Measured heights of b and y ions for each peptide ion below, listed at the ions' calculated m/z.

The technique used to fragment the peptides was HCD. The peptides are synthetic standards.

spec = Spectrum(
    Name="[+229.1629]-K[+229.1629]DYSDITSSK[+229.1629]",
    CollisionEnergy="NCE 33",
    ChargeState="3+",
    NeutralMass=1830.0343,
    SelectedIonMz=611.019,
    mz_array=np.array([351.731, 463.308, 534.292, 550.340, 590.834, 641.358, 651.387, 764.472]),
    intensity_array=np.array([454, 91, 999, 182, 182, 182, 272, 272]),
    assignment=["b2(2+)", "y2", "b5(2+)", "y3", "b6(2+)", "b7(2+)", "y4", "y5"]
)

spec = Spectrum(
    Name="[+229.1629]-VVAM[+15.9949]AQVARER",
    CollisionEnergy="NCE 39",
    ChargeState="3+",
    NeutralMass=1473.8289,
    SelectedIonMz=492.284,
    mz_array=np.array([175.119, 304.162, 315.688, 329.239, 379.717, 415.236, 428.307, 499.344, 531.300, 630.368, 646.380]),
    intensity_array=np.array([726, 91, 91, 363, 91, 363, 363, 999, 182, 91, 182]),
    assignment=["y1", "y2", "y5(2+)", "b1", "y6(2+)", "y7(2+)", "b2", "b3", "y4", "y5", "b4"]
)

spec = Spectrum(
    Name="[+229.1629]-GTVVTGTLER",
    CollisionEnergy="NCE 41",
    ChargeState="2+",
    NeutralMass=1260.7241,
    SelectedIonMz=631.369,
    mz_array=np.array([175.119, 287.192, 288.161, 304.162, 388.239, 417.246, 487.308, 518.293, 575.315, 586.376]),
    intensity_array=np.array([999, 240, 10, 80, 639, 60, 939, 20, 80, 460]),
    assignment=["y1", "b1", "y5(2+)", "y2", "b2", "y3", "b3", "y4", "y5", "b4"]
)

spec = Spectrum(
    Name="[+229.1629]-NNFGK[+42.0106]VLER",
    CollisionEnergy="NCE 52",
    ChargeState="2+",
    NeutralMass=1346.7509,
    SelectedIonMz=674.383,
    mz_array=np.array([175.119, 344.213, 417.246, 458.256, 516.314, 605.324, 662.346, 686.420, 743.441, 832.451]),
    intensity_array=np.array([999, 509, 70, 380, 40, 140, 280, 10, 30, 70]),
    assignment=["y1", "b1", "y3", "b2", "y4", "b3", "b4", "y5", "y6", "b5"]
)

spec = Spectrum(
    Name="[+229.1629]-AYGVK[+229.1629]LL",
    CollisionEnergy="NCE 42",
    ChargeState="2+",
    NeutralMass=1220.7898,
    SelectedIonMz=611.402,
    mz_array=np.array([132.102, 301.207, 464.271, 489.313, 521.292, 545.855, 602.444, 620.361, 701.512, 758.534, 921.597]),
    intensity_array=np.array([40, 999, 529, 490, 759, 160, 490, 609, 130, 400, 360]),
    assignment=["y1", "b1", "b2", "b5(2+)", "b3", "b6(2+)", "y3", "b4", "y4", "y5", "y6"]
)

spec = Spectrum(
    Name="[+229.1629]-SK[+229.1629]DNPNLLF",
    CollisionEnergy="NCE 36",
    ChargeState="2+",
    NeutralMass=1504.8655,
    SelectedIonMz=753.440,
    mz_array=np.array([279.170, 452.269, 500.795, 557.816, 614.359, 670.901, 789.487, 903.530, 1114.626]),
    intensity_array=np.array([10, 160, 70, 999, 400, 100, 60, 50, 30]),
    assignment=["y2", "b4(2+)", "b5(2+)", "b6(2+)", "b7(2+)", "b8(2+)", "b3", "b4", "b6"]
)

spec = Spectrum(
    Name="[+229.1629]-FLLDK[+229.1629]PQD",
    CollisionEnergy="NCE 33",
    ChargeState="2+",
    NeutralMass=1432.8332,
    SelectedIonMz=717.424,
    mz_array=np.array([359.156, 377.239, 490.323, 538.349, 586.876, 603.407, 650.905, 716.414, 718.434, 831.441, 944.525, 1057.609]),
    intensity_array=np.array([40, 80, 60, 100, 10, 30, 70, 180, 999, 30, 30, 30]),
    assignment=["y3", "b1", "b2", "b5(2+)", "b6(2+)", "b3", "b7(2+)", "y4", "b4", "y5", "y6", "y7"]
)

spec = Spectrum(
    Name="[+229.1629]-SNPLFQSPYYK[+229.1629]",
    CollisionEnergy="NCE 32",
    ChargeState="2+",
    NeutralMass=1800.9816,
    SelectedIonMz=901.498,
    mz_array=np.array([317.202, 376.276, 431.245, 528.298, 539.339, 641.382, 702.402, 788.450, 799.455, 886.487, 916.509, 1003.541, 1014.546, 1161.614, 1263.657, 1274.698, 1371.751, 1426.720]),
    intensity_array=np.array([90, 999, 270, 50, 90, 150, 20, 140, 280, 190, 120, 120, 80, 90, 40, 30, 100, 30]),
    assignment=["b1", "y1", "b2", "b3", "y2", "b4", "y3", "b5", "y4", "y5", "b6", "b7", "y6", "y7", "b9", "y8", "y9", "b10"]
)

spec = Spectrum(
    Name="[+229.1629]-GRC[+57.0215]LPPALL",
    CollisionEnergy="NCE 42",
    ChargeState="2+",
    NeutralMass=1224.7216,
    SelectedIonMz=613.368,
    mz_array=np.array([132.102, 245.186, 287.192, 358.707, 407.234, 413.276, 443.293, 455.760, 491.279, 510.329, 547.821, 603.323, 716.407, 813.460, 910.513, 981.550]),
    intensity_array=np.array([70, 140, 20, 250, 999, 80, 170, 889, 519, 330, 70, 80, 130, 10, 50, 140]),
    assignment=["y1", "y2", "b1", "b4(2+)", "b5(2+)", "y4", "b2", "b6(2+)", "b7(2+)", "y5", "b8(2+)", "b3", "b4", "b5", "b6", "b7"]
)

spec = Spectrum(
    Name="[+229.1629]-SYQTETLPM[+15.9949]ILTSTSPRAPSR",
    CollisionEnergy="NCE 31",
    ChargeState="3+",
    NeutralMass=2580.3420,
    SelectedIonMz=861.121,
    mz_array=np.array([175.119, 838.414, 939.462, 1052.546, 1172.638]),
    intensity_array=np.array([333, 333, 666, 999, 333]),
    assignment=["y1", "b5", "b6", "b7", "y11"]
)

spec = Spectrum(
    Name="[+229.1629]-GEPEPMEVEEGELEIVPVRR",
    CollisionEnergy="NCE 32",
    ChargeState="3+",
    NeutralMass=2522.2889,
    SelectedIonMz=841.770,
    mz_array=np.array([175.119, 264.174, 287.192, 313.708, 370.250, 416.234, 434.772, 491.314, 527.341, 555.835, 584.346, 626.410, 642.330, 648.867, 713.388, 739.494, 762.923, 827.444, 868.536, 870.423, 941.491, 999.465, 1054.538, 1098.534, 1175.096, 1227.576, 1356.619, 1542.683]),
    intensity_array=np.array([529, 330, 100, 160, 310, 699, 80, 420, 330, 90, 539, 110, 999, 400, 60, 120, 390, 110, 100, 200, 669, 490, 559, 310, 210, 220, 120, 60]),
    assignment=["y1", "y4(2+)", "b1", "y5(2+)", "y6(2+)", "b2", "y7(2+)", "y8(2+)", "y4", "y9(2+)", "y10(2+)", "y5", "b4", "y11(2+)", "y12(2+)", "y6", "y13(2+)", "y14(2+)", "y7", "b6", "y16(2+)", "b7", "y18(2+)", "b8", "b19(2+)", "b9", "b10", "b12"]
)

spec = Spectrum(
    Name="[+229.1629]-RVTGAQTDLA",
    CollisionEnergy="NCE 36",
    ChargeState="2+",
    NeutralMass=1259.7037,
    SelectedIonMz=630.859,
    mz_array=np.array([203.139, 357.727, 386.271, 421.756, 472.280, 529.793, 586.335, 714.446, 842.505, 1058.579]),
    intensity_array=np.array([40, 10, 20, 70, 40, 999, 70, 20, 20, 60]),
    assignment=["y2", "b5(2+)", "b1", "b6(2+)", "b7(2+)", "b8(2+)", "b9(2+)", "b5", "b6", "b8"]
)